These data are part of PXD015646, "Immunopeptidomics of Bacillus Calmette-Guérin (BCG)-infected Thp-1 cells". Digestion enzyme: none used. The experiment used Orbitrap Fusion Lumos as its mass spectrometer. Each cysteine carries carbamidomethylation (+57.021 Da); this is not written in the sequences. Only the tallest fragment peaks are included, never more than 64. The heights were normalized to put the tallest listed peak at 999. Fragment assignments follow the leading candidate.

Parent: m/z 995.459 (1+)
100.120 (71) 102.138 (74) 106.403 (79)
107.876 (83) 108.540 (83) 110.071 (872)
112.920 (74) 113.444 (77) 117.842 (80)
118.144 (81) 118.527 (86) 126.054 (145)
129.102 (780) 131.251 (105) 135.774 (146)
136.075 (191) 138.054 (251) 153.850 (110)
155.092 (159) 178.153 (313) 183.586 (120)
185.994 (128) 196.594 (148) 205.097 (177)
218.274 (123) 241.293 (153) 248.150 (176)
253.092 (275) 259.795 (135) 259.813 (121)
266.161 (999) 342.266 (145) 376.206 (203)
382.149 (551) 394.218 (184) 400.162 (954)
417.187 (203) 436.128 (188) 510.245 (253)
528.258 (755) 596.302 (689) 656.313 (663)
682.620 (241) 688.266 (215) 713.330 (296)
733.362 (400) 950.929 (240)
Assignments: {"596.302": "y5", "733.362": "y6", "400.162": "b3", "528.258": "b4", "656.313": "b5", "713.330": "b6", "510.245": "b4-H2O", "253.092": "int DH", "266.161": "int HK", "394.218": "int HKQ", "110.071": "Imm-H", "136.075": "Imm-Y"}
Peptide: FDHKQGTY
Probability: 0.99
Formula: C45H62N12O14
Calculated mass: 994.4508 Da
Matched intensity: 52%
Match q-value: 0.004
Neutral mass: 994.452 Da
Residues whose order the peaks leave open: F1-D2, T7-Y8